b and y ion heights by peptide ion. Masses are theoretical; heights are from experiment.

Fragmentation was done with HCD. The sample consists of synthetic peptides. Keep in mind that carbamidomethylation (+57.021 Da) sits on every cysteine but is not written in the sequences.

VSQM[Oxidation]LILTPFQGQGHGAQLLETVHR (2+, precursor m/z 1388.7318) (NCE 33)
175.119 <33> y1
462.202 <32> b4
575.286 <25> b5
641.337 <29> y5
937.985 <49> y17^2+
1123.622 <46> y10
1317.702 <32> y12
1874.962 <100> y17

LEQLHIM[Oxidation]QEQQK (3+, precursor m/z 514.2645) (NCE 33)
147.113 <43> y1
243.134 <28> b2
275.171 <27> y2
371.193 <8> b3
403.230 <13> y3
404.187 <3> y6^2+
505.260 <5> b8^2+
529.258 <43> y8^2+
532.273 <8> y4
585.800 <13> y9^2+
621.336 <10> b5
649.830 <15> y10^2+
660.331 <100> y5
714.351 <28> y11^2+
807.367 <28> y6
881.455 <4> b7
920.451 <27> y7
1057.510 <21> y8
1170.594 <6> y9

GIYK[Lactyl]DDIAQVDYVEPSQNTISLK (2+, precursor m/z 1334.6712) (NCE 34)
147.113 <14> y1
334.176 <15> b3
347.229 <39> y3
460.313 <11> y4
534.292 <12> b4
561.361 <14> y5
649.319 <11> b5
675.404 <16> y6
764.346 <20> b6
877.430 <12> b7
948.467 <9> b8
987.547 <100> y9
1116.589 <38> y10
1378.721 <11> y12
1493.748 <21> y13
1592.817 <12> y14

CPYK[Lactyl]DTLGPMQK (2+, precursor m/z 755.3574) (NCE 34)
147.113 <43> y1
275.171 <24> y2
406.212 <9> y3
503.265 <55> y4
560.286 <100> y5
673.370 <41> y6
675.342 <49> y11^2+
774.418 <49> y7
889.445 <82> y8
1089.561 <74> y9
1252.624 <41> y10

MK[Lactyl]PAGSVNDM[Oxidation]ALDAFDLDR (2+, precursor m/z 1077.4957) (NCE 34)
175.119 <56> y1
290.146 <8> y2
332.164 <44> b2
403.230 <62> y3
429.217 <6> b3
500.254 <4> b4
518.257 <20> y4
518.259 <20> y9^2+
665.325 <16> y5
706.312 <2> y12^2+
736.362 <100> y6
799.362 <3> y14^2+
851.389 <41> y7
911.917 <10> y17^2+
964.473 <28> y8
972.445 <3> b9
1035.510 <34> y9
1182.546 <14> y10
1297.573 <7> y11
1411.616 <17> y12
1510.684 <4> y13
1597.716 <3> y14
1654.738 <4> y15
1751.761 <5> b16
1822.828 <9> y17